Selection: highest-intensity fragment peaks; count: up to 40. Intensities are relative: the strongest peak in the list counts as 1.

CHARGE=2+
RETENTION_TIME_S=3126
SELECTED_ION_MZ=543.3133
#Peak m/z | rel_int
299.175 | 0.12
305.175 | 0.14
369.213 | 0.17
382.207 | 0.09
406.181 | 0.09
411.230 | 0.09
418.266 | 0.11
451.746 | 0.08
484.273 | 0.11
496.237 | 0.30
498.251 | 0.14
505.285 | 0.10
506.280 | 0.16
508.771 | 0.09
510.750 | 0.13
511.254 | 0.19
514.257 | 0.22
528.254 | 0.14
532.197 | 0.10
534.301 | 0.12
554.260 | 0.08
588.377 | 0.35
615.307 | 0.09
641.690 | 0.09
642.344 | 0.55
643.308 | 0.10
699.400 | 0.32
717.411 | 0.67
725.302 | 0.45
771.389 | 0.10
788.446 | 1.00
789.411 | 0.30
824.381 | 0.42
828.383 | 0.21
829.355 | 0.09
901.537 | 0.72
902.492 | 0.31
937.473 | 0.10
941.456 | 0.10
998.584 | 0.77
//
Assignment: SPLAEGILASK, probability 0.99
Chemical formula: C48H84N12O16; Mass error: -0.7 ppm; Cleavages seen: 6 of 10; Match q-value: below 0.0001; Neutral mass: 1084.612 Da; Order taken from the database: G6-I7, L8-K11
Fragment annotation: b_4 (369.213); y_4 (418.266); b_5 (498.251); p-H2O 2+ (534.301); y_6 (588.377); y_7-H2O (699.400); y_7 (717.411); y_8 (788.446); y_9 (901.537); y_10 (998.584)

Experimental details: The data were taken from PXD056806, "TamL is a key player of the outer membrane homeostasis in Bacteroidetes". The sample was obtained from Flavobacterium johnsoniae. Recorded for this sample: medium: CYE medium. Protease for the digest: trypsin. Measurements were performed with timsTOF Pro as the instrument.